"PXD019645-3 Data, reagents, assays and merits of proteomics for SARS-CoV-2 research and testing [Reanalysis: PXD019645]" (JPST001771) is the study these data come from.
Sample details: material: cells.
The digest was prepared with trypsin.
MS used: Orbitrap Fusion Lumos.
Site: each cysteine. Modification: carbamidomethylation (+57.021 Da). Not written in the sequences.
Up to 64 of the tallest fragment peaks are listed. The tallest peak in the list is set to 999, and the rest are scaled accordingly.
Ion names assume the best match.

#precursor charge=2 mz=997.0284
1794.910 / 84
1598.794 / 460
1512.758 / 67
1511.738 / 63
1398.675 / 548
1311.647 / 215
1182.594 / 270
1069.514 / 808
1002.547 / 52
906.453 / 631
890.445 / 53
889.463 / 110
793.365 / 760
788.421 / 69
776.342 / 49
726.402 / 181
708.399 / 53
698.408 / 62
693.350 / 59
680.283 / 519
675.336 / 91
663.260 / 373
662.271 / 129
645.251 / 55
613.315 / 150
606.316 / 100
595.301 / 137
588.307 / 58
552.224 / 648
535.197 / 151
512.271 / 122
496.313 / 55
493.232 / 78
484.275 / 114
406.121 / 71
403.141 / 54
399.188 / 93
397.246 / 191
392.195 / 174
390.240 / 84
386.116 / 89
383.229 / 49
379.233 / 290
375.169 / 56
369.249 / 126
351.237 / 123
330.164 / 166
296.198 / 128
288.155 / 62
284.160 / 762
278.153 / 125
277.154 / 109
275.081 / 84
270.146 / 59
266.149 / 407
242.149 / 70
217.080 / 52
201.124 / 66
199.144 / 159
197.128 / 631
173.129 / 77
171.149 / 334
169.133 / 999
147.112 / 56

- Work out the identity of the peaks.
  147.112,y_1 +K
278.153,y_2 +M
392.195,y_3 +N
552.224,y_4 +C
680.283,y_5 +Q
793.365,y_6 +L
906.453,y_7 +L
1069.514,y_8 +Y
1182.594,y_9 +L
1311.647,y_10 +E
1398.675,y_11 +S
1511.738,y_12 +L
1598.794,y_13 +S
1794.910,y_15 +PV
199.144,b_2 +VV
296.198,b_3 +P
375.169,y_3-NH3
535.197,y_4-NH3
663.260,y_5-NH3
776.342,y_6-NH3
171.149,a_2
169.133,int VP-CO
173.129,int SL-CO
197.128,int VP
201.124,int SL
217.080,int SE
242.149,int LQ
266.149,int PVS-H2O
270.146,int SLS-H2O
275.081,int CN
277.154,int LY
284.160,int PVS
288.155,int SLS
330.164,int LSE
383.229,int VPVS
390.240,int LYL
397.246,int PVSL
403.141,int QCN
406.121,int CNM
484.275,int PVSLS
493.232,int SELY
613.315,int PVSLSE

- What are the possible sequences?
  1) VVPVSLSELYLLQCNMK, 0.99